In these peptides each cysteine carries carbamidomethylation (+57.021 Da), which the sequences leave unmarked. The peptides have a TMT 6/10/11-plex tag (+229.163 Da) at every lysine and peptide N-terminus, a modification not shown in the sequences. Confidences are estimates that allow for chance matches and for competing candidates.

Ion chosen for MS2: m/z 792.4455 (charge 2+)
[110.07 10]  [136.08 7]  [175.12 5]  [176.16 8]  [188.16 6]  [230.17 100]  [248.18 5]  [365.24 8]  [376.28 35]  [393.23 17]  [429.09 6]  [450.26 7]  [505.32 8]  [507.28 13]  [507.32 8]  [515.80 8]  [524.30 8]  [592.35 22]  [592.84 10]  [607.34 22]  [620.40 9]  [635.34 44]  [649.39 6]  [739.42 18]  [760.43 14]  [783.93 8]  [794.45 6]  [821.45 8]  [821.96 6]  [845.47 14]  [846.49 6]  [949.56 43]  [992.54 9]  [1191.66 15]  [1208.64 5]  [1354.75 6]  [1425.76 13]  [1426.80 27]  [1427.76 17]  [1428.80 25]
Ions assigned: 376.28 = y(1) +K, 505.32 = y(2) +E, 592.35 = y(3) +S, 739.42 = y(4) +F, 949.56 = y(6) +PL, 1191.66 = y(9) +GGQ, 393.23 = b(1) +Y, 450.26 = b(2) +G, 507.28 = b(3) +G, 635.34 = b(4) +Q, 845.47 = b(6) +PL, 992.54 = b(7) +F, 365.24 = a(1), 607.34 = a(4), 783.93 = prec-NH3^2+, 136.08 = imm Y, 230.17 = cleaved tag
Match: YGGQPLFSEK
Probability: 99%
PTMs: only the fixed ones
Molecular formula: C68[13C]8H116N14[15N]2O20
Theoretical neutral mass: 1582.8761 Da
Precursor mass error: +0.2 ppm
Intensity explained: 64%
Order taken from the database: P5-L6

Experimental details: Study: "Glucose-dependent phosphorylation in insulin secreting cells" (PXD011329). The sample was taken from Rattus norvegicus. Conditions of this sample: strain: INS-1E; material: cell lysate; medium: Krebs-Ringer bicarbonate HEPES buffer; multiplexed conditions: high glucose 16.7 mM and low glucose 2.5 mM at 5, 30 and 60 min. The proteins underwent trypsin digestion. MS/MS acquired on LTQ Orbitrap Elite.